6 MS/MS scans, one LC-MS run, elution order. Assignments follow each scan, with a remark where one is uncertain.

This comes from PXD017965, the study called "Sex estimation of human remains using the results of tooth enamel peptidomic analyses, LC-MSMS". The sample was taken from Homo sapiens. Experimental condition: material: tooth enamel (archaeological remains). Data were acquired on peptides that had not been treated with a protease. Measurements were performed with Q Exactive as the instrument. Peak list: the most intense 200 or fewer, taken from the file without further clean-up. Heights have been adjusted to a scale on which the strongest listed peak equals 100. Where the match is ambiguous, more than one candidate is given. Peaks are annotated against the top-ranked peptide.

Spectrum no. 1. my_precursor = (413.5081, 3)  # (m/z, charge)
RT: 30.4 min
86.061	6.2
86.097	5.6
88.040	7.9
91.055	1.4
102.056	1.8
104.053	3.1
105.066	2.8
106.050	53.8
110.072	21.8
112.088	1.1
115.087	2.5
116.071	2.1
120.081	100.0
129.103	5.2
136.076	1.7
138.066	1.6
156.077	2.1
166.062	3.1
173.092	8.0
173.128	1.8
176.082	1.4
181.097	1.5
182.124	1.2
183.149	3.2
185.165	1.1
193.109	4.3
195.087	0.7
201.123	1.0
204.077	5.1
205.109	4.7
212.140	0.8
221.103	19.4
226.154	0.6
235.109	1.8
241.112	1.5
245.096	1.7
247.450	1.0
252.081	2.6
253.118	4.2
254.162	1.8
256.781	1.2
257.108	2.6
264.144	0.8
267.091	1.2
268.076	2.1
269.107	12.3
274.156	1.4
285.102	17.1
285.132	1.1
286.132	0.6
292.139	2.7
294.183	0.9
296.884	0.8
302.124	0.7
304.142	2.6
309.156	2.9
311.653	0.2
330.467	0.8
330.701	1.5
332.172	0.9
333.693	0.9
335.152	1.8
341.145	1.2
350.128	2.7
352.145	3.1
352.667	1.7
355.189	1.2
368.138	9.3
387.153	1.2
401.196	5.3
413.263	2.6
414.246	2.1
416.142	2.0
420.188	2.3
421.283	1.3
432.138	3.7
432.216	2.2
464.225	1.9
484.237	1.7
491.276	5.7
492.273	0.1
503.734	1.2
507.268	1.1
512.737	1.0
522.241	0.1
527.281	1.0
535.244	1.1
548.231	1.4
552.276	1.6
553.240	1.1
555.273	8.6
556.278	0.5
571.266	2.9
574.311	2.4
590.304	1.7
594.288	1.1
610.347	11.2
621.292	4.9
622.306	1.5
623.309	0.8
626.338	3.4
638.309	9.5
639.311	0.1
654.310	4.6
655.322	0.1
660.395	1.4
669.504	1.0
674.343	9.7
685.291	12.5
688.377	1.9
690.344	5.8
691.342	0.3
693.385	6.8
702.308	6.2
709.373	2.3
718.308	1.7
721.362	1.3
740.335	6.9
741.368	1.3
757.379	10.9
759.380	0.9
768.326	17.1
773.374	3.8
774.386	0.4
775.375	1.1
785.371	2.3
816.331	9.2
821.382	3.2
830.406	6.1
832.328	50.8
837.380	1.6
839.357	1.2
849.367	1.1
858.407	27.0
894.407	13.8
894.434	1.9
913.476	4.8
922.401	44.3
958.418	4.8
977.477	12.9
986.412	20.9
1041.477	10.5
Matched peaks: nothing assigned
Sequence: no confident match

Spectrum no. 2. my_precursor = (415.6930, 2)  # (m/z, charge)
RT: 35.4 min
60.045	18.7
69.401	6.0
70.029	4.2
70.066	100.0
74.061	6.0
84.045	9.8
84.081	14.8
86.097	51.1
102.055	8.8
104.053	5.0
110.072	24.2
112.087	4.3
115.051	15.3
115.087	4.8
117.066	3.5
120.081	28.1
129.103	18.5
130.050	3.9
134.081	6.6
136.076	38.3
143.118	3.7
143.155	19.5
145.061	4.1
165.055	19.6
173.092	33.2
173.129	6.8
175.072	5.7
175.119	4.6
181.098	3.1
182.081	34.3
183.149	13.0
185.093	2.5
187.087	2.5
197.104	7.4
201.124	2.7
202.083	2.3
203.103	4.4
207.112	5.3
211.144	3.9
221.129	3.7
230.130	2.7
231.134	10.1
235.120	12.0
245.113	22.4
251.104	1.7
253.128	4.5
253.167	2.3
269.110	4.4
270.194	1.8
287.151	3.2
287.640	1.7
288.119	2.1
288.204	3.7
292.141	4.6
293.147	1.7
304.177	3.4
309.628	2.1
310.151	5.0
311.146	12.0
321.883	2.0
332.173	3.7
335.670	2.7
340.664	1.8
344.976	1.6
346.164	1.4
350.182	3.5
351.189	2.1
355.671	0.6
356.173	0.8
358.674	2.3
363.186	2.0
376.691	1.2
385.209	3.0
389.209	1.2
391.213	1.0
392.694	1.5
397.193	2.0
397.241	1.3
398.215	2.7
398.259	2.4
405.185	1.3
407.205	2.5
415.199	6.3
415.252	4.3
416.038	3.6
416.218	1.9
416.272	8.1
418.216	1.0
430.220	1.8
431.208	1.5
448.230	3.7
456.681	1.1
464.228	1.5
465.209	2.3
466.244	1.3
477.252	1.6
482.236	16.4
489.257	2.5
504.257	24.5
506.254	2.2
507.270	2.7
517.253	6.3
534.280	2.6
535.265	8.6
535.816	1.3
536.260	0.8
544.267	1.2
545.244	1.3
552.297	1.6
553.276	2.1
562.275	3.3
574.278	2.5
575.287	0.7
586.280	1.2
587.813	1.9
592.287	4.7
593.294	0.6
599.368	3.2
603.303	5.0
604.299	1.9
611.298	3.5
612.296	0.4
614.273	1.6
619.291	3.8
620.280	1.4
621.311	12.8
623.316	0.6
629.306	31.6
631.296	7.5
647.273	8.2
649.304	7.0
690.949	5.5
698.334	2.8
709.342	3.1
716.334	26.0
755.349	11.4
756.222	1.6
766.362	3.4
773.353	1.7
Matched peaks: 182.081 y1+; 269.110 y2+; 482.236 y4+; 629.306 y5+; 716.334 y6+; 358.674 y6++; 773.353 y7+; 115.051 b2+; 202.083 b3+; 253.128 b5++; 562.275 b6+; 649.304 b7+; 251.104 y2-H2O+; 464.228 y4-H2O+; 465.209 y4-NH3+; 611.298 y5-H2O+; 698.334 y6-H2O+; 755.349 y7-H2O+; 544.267 b6-H2O+; 545.244 b6-NH3+; 631.296 b7-H2O+; 534.280 a6+; 621.311 a7+; 448.230 internal GSFR; 60.045 imm. S; 112.087 imm. R-NH3; 120.081 imm. F; 136.076 imm. Y; 612.296 y5-H2O+ iso1
Sequence: GGSFRGSY
Probability correct: 0.90

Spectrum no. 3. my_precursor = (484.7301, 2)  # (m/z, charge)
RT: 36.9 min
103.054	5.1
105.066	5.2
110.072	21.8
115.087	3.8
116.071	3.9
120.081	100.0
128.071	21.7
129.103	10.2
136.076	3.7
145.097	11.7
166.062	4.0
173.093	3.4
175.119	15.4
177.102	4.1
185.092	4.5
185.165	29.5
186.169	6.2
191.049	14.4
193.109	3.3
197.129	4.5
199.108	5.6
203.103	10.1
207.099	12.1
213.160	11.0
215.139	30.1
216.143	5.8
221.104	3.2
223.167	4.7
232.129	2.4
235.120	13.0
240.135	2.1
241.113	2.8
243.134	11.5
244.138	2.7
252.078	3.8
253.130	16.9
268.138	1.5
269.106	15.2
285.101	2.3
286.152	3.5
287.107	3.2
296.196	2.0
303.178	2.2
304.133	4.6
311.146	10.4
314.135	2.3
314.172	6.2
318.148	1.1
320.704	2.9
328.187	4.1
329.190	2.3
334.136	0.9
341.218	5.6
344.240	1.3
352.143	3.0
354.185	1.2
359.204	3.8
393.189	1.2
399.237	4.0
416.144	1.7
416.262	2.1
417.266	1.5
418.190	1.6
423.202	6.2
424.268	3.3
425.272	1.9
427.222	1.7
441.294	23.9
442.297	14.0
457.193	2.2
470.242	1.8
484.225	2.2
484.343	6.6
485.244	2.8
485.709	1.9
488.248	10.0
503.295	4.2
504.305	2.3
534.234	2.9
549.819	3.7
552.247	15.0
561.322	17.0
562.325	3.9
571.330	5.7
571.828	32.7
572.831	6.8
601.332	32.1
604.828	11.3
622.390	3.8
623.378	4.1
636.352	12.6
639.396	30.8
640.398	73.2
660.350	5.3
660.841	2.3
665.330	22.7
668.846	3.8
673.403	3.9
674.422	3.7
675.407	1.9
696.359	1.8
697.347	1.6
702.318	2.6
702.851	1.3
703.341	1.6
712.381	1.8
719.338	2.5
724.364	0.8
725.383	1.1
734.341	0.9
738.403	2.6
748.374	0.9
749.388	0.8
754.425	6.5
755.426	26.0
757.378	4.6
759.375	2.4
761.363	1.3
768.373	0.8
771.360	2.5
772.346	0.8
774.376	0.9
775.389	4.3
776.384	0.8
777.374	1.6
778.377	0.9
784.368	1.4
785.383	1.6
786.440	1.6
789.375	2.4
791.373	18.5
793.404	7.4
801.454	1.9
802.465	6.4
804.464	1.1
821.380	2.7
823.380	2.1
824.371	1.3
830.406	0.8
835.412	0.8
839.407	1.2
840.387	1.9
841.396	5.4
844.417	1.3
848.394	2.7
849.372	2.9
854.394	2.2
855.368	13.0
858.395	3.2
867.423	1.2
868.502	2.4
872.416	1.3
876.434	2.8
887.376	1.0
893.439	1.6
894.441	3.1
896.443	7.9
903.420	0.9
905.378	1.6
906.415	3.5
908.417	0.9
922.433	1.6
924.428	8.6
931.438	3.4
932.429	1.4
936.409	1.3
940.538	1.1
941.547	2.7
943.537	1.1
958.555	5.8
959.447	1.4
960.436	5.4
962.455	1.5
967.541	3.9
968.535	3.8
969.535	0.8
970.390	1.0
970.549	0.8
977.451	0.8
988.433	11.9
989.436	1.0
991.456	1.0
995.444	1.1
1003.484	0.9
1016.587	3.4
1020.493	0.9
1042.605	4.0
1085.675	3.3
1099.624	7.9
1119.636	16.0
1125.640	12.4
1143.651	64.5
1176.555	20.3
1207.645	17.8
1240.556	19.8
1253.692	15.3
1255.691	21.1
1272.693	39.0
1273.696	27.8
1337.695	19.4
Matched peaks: nothing assigned
Sequence: unknown

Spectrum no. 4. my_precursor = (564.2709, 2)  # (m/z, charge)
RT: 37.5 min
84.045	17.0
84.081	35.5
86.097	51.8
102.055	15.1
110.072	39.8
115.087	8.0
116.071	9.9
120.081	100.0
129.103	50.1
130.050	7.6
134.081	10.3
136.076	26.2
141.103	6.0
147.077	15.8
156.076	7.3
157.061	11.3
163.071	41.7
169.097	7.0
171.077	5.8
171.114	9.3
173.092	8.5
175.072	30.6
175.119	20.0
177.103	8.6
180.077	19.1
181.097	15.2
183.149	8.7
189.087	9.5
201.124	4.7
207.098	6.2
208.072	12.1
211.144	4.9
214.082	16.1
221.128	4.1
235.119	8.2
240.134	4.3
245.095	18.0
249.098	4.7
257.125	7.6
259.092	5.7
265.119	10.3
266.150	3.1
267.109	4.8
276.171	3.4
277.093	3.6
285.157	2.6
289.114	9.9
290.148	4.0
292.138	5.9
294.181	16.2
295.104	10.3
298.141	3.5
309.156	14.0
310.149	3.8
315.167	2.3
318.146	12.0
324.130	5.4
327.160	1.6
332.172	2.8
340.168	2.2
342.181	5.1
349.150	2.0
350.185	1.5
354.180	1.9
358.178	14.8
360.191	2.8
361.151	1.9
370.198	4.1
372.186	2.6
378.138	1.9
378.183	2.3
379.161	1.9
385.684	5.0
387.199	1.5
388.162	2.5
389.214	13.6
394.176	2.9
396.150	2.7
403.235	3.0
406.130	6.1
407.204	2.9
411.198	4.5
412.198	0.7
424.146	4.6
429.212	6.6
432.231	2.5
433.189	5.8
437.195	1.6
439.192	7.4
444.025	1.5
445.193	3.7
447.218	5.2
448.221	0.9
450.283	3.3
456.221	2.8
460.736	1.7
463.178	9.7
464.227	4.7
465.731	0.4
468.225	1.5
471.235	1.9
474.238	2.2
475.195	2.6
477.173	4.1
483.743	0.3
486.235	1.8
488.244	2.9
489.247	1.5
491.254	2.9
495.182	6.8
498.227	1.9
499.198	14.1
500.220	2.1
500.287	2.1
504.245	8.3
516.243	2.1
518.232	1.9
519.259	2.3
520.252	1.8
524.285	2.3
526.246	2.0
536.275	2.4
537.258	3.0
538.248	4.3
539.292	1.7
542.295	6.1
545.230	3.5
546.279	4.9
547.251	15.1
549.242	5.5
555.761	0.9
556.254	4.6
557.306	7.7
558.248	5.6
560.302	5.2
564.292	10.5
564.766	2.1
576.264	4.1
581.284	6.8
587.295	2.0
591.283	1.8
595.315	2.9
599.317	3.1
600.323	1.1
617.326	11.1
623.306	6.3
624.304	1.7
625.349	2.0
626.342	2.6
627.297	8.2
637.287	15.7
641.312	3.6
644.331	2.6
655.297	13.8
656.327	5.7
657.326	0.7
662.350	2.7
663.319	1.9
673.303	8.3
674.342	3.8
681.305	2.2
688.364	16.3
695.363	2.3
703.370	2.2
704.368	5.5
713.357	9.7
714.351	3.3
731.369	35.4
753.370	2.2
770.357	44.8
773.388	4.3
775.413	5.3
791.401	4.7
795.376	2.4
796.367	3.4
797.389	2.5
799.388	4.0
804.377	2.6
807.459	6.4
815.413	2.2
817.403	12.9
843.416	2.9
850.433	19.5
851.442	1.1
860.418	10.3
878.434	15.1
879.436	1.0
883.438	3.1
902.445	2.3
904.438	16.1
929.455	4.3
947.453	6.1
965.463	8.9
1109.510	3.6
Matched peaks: 163.071 y2+; 175.072 b2+; 360.191 b4+; 447.218 b5+; 560.302 b6+; 617.326 b7+; 674.342 b8+; 731.369 b9+; 878.434 b10+; 965.463 b11+; 379.161 y4-H2O+; 663.319 y8-H2O+; 468.225 y11-H2O++; 157.061 b2-H2O+; 285.157 b3-H2O+; 342.181 b4-H2O+; 429.212 b5-H2O+; 542.295 b6-H2O+; 599.317 b7-H2O+; 656.327 b8-H2O+; 713.357 b9-H2O+; 714.351 b9-NH3+; 860.418 b10-H2O+; 947.453 b11-H2O+; 474.238 b11-H2O++; 518.232 b12-NH3++; 147.077 a2+; 703.370 a9+; 555.761 precursor-NH3++; 315.167 internal GSLG; 349.150 internal GGFS; 84.081 imm. K-NH3; 86.097 imm. L/I; 120.081 imm. F; 448.221 b5+ iso1; 600.323 b7-H2O+ iso1; 657.326 b8-H2O+ iso1; 879.436 b10+ iso1
Sequence: SSKGSLGGGFSSG
Probability correct: 0.95

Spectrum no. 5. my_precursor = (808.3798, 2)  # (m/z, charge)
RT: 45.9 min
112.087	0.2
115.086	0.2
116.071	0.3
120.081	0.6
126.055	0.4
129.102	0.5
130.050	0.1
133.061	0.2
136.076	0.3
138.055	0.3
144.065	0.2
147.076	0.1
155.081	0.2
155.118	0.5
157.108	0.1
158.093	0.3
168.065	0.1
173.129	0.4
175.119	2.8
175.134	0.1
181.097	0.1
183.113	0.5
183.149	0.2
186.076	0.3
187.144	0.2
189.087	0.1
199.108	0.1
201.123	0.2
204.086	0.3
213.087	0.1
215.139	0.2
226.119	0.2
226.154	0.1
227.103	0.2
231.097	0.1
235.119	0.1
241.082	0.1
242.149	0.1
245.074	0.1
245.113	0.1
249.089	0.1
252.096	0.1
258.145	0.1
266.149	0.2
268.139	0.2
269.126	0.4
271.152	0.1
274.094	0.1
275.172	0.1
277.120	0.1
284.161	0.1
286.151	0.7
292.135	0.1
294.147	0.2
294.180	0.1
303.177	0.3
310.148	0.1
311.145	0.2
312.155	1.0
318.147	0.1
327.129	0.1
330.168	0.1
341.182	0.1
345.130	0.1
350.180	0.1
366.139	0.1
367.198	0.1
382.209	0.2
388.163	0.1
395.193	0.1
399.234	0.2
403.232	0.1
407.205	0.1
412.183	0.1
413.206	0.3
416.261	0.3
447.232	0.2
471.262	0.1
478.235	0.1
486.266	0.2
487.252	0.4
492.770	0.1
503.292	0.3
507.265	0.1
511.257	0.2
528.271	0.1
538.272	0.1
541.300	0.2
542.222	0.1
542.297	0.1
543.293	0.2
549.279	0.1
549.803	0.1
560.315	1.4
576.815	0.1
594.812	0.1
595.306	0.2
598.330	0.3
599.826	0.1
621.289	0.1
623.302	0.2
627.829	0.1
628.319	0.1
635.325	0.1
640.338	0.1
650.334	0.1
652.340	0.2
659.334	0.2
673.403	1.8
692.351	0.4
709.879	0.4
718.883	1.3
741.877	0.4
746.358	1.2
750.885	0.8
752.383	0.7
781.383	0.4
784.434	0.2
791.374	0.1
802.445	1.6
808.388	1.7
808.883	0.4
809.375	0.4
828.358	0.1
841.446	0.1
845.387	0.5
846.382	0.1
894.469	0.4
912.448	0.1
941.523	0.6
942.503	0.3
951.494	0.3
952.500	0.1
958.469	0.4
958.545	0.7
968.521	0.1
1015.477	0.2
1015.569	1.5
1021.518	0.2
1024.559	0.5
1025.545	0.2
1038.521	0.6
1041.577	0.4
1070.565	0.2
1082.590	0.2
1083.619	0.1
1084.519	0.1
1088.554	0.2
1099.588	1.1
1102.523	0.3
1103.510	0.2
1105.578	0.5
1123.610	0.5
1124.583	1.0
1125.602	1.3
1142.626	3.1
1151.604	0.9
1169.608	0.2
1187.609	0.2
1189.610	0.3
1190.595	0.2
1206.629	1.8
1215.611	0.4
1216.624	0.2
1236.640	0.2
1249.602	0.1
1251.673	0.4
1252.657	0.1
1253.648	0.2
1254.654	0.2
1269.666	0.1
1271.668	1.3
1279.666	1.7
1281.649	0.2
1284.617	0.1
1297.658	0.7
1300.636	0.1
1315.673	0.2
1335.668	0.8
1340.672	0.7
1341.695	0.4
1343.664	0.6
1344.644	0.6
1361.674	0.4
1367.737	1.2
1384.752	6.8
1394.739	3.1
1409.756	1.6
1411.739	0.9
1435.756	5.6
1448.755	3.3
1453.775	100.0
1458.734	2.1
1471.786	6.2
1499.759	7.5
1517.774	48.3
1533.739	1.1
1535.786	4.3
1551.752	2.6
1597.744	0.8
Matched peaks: nothing assigned
Sequence: no confident match

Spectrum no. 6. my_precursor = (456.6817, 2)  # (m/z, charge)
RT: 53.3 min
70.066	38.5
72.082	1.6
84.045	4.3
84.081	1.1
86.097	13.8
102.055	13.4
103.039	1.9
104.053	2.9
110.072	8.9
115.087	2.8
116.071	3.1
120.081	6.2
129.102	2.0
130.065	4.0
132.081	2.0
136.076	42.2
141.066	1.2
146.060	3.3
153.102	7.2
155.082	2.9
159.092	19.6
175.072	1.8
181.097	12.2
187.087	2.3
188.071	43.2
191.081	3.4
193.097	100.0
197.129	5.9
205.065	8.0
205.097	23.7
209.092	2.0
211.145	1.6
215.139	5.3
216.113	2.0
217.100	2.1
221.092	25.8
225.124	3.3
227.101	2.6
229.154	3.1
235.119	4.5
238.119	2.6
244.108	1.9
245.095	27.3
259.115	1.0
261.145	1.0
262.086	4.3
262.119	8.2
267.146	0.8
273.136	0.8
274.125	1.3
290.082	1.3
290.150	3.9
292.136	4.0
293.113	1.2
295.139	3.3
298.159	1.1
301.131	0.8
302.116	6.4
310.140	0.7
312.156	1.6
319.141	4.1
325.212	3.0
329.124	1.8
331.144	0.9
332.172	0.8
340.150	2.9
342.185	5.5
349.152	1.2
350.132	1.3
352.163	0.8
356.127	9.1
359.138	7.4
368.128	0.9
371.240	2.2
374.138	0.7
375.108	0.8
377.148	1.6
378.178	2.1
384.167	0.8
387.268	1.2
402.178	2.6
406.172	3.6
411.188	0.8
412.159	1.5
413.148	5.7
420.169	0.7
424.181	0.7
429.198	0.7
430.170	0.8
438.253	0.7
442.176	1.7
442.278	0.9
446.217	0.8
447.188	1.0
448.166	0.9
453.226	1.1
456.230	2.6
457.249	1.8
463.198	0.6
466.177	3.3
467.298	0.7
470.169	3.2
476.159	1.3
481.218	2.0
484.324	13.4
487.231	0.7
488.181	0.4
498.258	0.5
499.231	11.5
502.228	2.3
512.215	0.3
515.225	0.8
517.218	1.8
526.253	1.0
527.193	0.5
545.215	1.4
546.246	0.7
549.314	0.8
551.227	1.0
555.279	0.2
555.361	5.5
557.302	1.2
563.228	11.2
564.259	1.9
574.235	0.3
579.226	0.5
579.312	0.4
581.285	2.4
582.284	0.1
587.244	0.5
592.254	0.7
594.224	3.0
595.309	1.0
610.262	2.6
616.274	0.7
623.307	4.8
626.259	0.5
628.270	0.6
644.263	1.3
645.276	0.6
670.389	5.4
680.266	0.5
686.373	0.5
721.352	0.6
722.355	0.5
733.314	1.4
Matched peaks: 205.097 y1+; 262.119 y2+; 319.141 y3+; 466.177 y4+; 563.228 y5+; 221.092 b2+; 350.132 b3+; 447.188 b4+; 594.224 b5+; 187.087 y1-H2O+; 244.108 y2-H2O+; 301.131 y3-H2O+; 402.178 y4-CH4SO+; 499.231 y5-CH4SO+; 628.270 y6-CH4SO+; 587.244 b6-CH4SO+; 193.097 a2+; 448.166 precursor-NH3++; 205.065 internal M(+15.99)G; 209.092 internal EP-H2O; 217.100 internal PM(+15.99)-CO; 227.101 internal EP; 245.095 internal PM(+15.99); 262.086 internal M(+15.99)GG; 293.113 internal YE; 302.116 internal PM(+15.99)G; 356.127 internal EPM(+15.99)-H2O; 359.138 internal PM(+15.99)GG; 374.138 internal EPM(+15.99); 70.066 imm. P; 84.045 imm. E-H2O; 102.055 imm. E; 104.053 imm. M; 136.076 imm. Y; 159.092 imm. W
Sequence: GYEPM(+15.99)GGW
Probability correct: 0.95